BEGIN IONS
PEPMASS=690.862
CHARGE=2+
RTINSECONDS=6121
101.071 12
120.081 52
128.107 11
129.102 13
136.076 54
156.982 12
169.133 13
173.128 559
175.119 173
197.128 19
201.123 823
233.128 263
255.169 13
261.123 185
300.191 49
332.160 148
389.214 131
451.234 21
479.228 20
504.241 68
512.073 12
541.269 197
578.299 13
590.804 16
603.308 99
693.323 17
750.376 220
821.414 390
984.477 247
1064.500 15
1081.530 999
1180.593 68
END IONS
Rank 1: TVVPYAFVDVDR
Match probability: 99%
PTMs: none
Molecular formula: C64H97N15O19
Monoisotopic mass: 1379.7085 Da
Share of listed intensity explained: 98%
Bond coverage: 9 of 11
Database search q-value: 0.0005
Source protein: Sortilin-related receptor (SORL1, A0A2B4RNG0)
Protein positions: 760-771
Organism: Stylophora pistillata
Residues whose order the peaks leave open: T1-V2, V10-D11
Ion assignments: y1 = 175.119, y3 = 389.214, y4 = 504.241, y5 = 603.308, y6 = 750.376, y7 = 821.414, y8 = 984.477, y9 = 1081.530, y9++ = 541.269, y10 = 1180.593, y10++ = 590.804, b2 = 201.123, b3 = 300.191, y9-NH3 = 1064.500, a2 = 173.128, internal VP-CO = 169.133, internal VP = 197.128, internal PY-CO = 233.128, internal PY = 261.123, internal PYA = 332.160, internal PYAF = 479.228, internal PYAFV = 578.299, internal PYAFVD = 693.323, Imm-F = 120.081, Imm-Y = 136.076

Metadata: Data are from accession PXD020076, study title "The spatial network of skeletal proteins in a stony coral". The analysed material came from Stylophora pistillata. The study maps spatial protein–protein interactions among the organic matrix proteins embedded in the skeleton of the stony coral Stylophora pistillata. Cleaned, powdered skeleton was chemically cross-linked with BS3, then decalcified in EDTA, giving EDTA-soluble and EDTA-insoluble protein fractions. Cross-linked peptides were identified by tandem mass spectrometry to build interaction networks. Experimental condition: material: skeleton (cleaned skeletal powder); treatment: BS3 cross-linking; extract: EDTA-soluble skeletal organic matrix. Protease used: trypsin. Run on Q Exactive HF.